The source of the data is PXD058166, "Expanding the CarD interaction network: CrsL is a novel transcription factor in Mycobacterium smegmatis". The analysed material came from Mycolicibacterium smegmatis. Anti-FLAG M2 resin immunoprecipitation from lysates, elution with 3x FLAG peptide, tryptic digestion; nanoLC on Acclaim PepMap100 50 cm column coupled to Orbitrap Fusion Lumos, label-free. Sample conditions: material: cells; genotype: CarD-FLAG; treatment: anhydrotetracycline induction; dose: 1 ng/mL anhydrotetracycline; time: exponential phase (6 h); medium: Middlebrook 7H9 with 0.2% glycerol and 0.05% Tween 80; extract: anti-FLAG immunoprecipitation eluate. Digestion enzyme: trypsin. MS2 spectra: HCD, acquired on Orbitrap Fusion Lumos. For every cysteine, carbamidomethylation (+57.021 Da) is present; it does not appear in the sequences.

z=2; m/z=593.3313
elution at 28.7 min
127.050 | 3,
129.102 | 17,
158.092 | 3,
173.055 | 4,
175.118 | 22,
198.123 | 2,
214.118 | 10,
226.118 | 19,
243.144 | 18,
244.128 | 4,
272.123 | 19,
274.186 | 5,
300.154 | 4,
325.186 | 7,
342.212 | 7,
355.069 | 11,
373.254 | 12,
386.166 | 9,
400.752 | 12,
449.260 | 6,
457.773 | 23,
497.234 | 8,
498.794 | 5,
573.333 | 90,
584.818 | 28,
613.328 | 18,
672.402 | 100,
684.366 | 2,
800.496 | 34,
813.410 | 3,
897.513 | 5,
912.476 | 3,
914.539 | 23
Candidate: GDVNKVAEVVR
Estimated probability: 99%
Elemental formula: C50H88N16O17; Error: -2.8 ppm; Matched intensity: 89%; From protein: RNA polymerase-binding transcription factor CarD (carD, A0R561); Position in protein: 99-109; Neutral mass: 1184.648 Da; Residues the ladder does not order: G1-D2
Assigned peaks:
- 158.092: y1-NH3
- 173.055: b2
- 175.118: y1
- 214.118: internal VN
- 243.144: internal NK
- 244.128: a3
- 272.123: b3
- 274.186: y2
- 300.154: internal VAE
- 342.212: internal VNK
- 373.254: y3
- 386.166: b4
- 400.752: y7^2
- 449.260: y8-NH3^2
- 457.773: y8^2
- 497.234: b5-NH3
- 498.794: y9-NH3^2
- 573.333: y5
- 584.818: precursor-NH3^2
- 613.328: b6
- 672.402: y6
- 684.366: b7
- 800.496: y7
- 813.410: b8
- 897.513: y8-NH3
- 912.476: b9
- 914.539: y8